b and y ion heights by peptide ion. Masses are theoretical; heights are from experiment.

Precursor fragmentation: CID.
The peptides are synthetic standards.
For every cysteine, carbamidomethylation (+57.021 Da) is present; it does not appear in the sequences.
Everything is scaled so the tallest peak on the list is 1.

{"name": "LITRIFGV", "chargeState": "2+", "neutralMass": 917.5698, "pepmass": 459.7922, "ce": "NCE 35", "peaks": [[175.108, 0.110, "y2"], [227.175, 0.260, "b2"], [322.176, 0.100, "y3"], [328.223, 0.020, "b3"], [372.742, 0.020, "b6^2"], [401.253, 0.040, "b7^2"], [435.260, 0.020, "y4"], [484.324, 0.030, "b4"], [591.361, 0.040, "y5"], [597.408, 0.150, "b5"], [692.409, 1.000, "y6"], [744.477, 0.300, "b6"], [801.498, 0.060, "b7"], [805.493, 0.030, "y7"]]}

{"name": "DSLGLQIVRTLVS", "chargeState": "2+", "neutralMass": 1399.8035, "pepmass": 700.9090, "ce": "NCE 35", "peaks": [[491.788, 0.010, "b9^2"], [542.311, 0.090, "b10^2"], [575.351, 0.040, "y5"], [598.854, 0.440, "b11^2"], [614.314, 0.020, "b6"], [648.388, 1.000, "b12^2"], [674.420, 0.030, "y6"], [826.467, 0.030, "b8"], [915.562, 0.010, "y8"], [982.568, 0.030, "b9"], [1083.616, 0.030, "b10"], [1196.700, 0.070, "b11"]]}

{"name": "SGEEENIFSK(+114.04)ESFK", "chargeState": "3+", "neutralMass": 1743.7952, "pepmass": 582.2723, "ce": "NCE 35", "peaks": [[274.103, 0.060, "b3"], [294.181, 0.030, "y2"], [376.701, 0.040, "y5^2"], [381.213, 0.070, "y3"], [403.146, 0.040, "b4"], [420.217, 0.140, "y6^2"], [493.751, 0.280, "y7^2"], [510.256, 0.100, "y4"], [532.189, 0.030, "b5"], [550.293, 0.050, "y8^2"], [607.314, 0.080, "y9^2"], [618.281, 0.020, "b10^2"], [646.231, 0.060, "b6"], [671.836, 0.220, "y10^2"], [726.318, 0.020, "b12^2"], [736.357, 1.000, "y11^2"], [752.394, 0.080, "y5"], [759.316, 0.160, "b7"], [799.852, 0.090, "b13^2"], [800.878, 0.700, "y12^2"], [829.389, 0.250, "y13^2"], [839.426, 0.190, "y6"], [906.384, 0.020, "b8"], [986.494, 0.090, "y7"]]}

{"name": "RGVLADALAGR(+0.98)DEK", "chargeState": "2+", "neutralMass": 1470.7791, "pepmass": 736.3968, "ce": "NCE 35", "peaks": [[276.155, 0.320, "y2"], [313.198, 0.010, "b3"], [391.182, 1.000, "y3"], [398.737, 0.010, "b8^2"], [426.282, 0.030, "b4"], [434.256, 0.010, "b9^2"], [497.319, 0.040, "b5"], [548.267, 0.020, "y4"], [580.301, 0.010, "y11^2"], [598.823, 0.010, "b12^2"], [605.289, 0.070, "y5"], [612.346, 0.700, "b6"], [658.346, 0.010, "y13^2"], [663.344, 0.010, "b13^2"], [676.326, 0.080, "y6"], [683.383, 0.080, "b7"], [789.410, 0.020, "y7"], [796.468, 0.190, "b8"], [860.447, 0.340, "y8"], [867.505, 0.280, "b9"], [924.526, 0.080, "b10"], [975.474, 0.020, "y9"], [1046.511, 0.010, "y10"], [1081.611, 0.100, "b11"], [1196.638, 0.460, "b12"], [1315.685, 0.020, "y13"], [1325.681, 0.100, "b13"]]}